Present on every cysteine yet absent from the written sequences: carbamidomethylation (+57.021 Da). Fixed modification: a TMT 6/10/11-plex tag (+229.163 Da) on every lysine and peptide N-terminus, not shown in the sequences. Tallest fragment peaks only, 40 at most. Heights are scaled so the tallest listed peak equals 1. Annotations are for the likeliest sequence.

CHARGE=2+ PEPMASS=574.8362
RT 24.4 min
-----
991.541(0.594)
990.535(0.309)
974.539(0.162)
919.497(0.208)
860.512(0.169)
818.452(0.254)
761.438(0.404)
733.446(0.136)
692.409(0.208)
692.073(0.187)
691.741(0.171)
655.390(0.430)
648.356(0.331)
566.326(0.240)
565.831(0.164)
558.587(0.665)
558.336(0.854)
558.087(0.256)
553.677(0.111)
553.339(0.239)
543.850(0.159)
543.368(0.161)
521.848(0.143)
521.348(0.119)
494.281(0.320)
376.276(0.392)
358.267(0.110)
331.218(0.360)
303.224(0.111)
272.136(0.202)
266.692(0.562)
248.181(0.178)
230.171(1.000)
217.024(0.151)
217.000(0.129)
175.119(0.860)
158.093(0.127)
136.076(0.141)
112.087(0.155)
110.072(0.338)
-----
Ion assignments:
  175.12 y1
  558.34 y5
  655.39 y6
  818.45 y7
  331.22 b1
  494.28 b2
  648.36 b4
  761.44 b5
  860.51 b6
  158.09 y1-NH3
  272.14 y2-NH3
  303.22 a1
  733.45 a5
  565.83 precursor-H2O^2
  566.33 precursor-NH3^2
  112.09 imm R-NH3
  136.08 imm Y
  230.17 tag ion
Likeliest peptide: TYPGIVNR
Estimated probability: 99%
Also possible: none
Calculated mass: 1147.6552 Da
Share of listed intensity explained: 53%
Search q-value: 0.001
Precursor neutral mass: 1147.658 Da
Order taken from the database: none

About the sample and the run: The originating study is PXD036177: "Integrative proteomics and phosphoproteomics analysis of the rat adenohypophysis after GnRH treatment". The sample analysed here came from Rattus norvegicus. Cleaved with trypsin. Tandem mass spectra were obtained on Q Exactive HF by means of HCD fragmentation.